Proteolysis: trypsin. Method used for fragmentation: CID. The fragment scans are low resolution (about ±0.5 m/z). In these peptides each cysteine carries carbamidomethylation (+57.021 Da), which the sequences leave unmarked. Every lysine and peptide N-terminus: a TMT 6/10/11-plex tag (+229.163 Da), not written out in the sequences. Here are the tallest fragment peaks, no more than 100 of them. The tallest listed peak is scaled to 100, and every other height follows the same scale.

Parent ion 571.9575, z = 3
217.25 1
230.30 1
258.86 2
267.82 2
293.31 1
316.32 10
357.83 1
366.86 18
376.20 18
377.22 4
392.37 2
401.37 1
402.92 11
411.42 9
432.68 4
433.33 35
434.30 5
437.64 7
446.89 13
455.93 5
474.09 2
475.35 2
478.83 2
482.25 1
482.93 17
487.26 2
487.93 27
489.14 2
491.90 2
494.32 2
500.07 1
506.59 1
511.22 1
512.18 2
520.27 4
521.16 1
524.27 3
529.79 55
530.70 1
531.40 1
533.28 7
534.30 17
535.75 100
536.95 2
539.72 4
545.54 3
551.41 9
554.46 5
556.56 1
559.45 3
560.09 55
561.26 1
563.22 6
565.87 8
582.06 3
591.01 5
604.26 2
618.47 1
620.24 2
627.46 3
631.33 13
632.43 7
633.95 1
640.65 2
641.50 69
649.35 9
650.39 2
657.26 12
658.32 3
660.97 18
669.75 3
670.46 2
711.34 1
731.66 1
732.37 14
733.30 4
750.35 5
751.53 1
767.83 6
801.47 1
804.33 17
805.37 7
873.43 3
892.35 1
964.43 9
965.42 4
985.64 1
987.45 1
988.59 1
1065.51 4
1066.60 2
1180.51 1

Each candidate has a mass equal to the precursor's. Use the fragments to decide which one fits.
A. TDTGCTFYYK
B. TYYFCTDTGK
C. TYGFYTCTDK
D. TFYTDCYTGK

TYYFCTDTGK (B). For the b and y ions, the match counts are 4 for A, 14 for B, 4 for C and 9 for D.

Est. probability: 99%
Peaks accounted for: y5-H2O(2+) at 366.86, y1 at 376.20, y1 13C at 377.22, b4(2+) at 402.92, y2 at 433.33, y2 13C at 434.30, y6-H2O(2+) at 446.89, y6(2+) at 455.93, b5(2+) at 482.93, y7-H2O(2+) at 520.27, b6-H2O(2+) at 524.27, b6(2+) at 533.28, y3 at 534.30, y4-H2O at 631.33, y4-H2O 13C at 632.43, b8(2+) at 641.50, y4 at 649.35, y4 13C at 650.39, b3 at 657.26, b3 13C at 658.32, b9-H2O(2+) at 660.97, b9(2+) at 669.75, y5-H2O at 732.37, y5 at 750.35, y5 13C at 751.53, b4 at 804.33, b4 13C at 805.37, b5 at 964.43, b5 13C at 965.42, b6 at 1065.51, b6 13C at 1066.60